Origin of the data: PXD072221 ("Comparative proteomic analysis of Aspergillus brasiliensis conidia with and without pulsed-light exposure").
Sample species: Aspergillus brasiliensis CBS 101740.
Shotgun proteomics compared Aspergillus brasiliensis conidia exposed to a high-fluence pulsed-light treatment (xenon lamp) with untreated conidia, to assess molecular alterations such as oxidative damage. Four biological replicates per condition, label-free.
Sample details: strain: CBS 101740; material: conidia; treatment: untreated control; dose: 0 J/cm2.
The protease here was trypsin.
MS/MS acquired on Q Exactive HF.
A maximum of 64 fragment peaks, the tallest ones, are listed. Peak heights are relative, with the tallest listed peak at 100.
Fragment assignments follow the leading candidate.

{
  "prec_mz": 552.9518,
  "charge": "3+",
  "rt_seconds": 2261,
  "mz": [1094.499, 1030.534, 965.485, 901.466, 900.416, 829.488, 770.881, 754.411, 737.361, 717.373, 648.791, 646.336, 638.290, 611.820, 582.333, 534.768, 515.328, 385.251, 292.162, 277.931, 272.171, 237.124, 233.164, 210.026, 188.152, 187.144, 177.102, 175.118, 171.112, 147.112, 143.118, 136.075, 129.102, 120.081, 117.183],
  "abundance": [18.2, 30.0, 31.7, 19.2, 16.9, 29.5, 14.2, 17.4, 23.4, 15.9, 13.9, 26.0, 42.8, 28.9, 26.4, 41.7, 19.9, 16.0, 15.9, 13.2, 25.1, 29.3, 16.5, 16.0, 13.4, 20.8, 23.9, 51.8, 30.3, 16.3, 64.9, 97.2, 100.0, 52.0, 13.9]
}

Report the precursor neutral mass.
Multiplying (m/z − 1.00728) by 3 gives a neutral mass of 1655.834 Da.

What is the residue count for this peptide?
It has 14 residues.

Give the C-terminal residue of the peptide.
Arginine (R)

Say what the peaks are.
y1 +R (175.118), y2 +P (272.171), y3 +L (385.251), y5 +NM[Oxidation] (646.336), y6 +A (717.373), y8 +FT (965.485), y10++ +KE (611.820), b2 +VA (171.112), y5-CH4SO (582.333), y9-CH4SO (1030.534), y13-NH3++ (770.881), a2 (143.118), YK internal (292.162), imm(F) (120.081), imm(Y) (136.075)

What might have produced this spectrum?
VATYKEFTANM[Oxidation]LPR, secure, 99%

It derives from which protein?
1,4-alpha-glucan-branching enzyme (ASPBRDRAFT_165825, A0A1L9UZT2), residues 204 to 217.

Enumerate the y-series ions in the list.
y1, y2, y3, y5, y6, y8 and y10.